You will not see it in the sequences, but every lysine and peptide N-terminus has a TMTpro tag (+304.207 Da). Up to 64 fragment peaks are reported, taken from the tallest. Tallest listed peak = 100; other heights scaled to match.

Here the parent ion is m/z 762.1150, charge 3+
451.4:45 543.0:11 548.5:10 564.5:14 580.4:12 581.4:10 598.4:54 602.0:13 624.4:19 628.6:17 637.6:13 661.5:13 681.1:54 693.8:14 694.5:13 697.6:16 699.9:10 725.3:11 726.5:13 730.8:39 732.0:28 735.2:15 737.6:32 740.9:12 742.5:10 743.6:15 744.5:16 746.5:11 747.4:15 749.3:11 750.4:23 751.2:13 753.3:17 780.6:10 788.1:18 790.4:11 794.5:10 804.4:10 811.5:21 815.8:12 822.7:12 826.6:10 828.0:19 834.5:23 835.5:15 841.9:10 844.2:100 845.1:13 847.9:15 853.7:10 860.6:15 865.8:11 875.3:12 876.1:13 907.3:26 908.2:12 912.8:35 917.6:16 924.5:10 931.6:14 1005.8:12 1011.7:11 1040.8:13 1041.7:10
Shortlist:
1) IPIPLMDYILNVM(ox)K (99%)
Modified residues: oxidation on M13; Calculated mass: 2283.3232 Da; Precursor mass error: +0.0 ppm; Matched intensity: 36%; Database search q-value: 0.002; Taxon: Homo sapiens; Observed mass: 2283.323 Da; Order taken from the database: I1-I3, L5-D7, N11-V12
Marked peaks: y1 at 451.4 | b7^2 at 543.0 | y2-H2O at 580.4 | y2 at 598.4 | b8^2 at 624.4 | b3 at 628.6 | b9^2 at 681.1 | y3 or a4 at 697.6 | b10^2 at 737.6 | y10^2 at 780.6 | y4 at 811.5 | b12^2 at 844.2 | b13^2 at 917.6 | y5 at 924.5

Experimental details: Origin (species): Homo sapiens. Experimental condition: strain: HEK293T; material: cultured cells; extract: AHA-labelled newly synthesized proteins, streptavidin enrichment. Digestion protease: trypsin. Acquired on Orbitrap Fusion Lumos with CID. Fragment masses are of low resolution, good to about 0.5 m/z.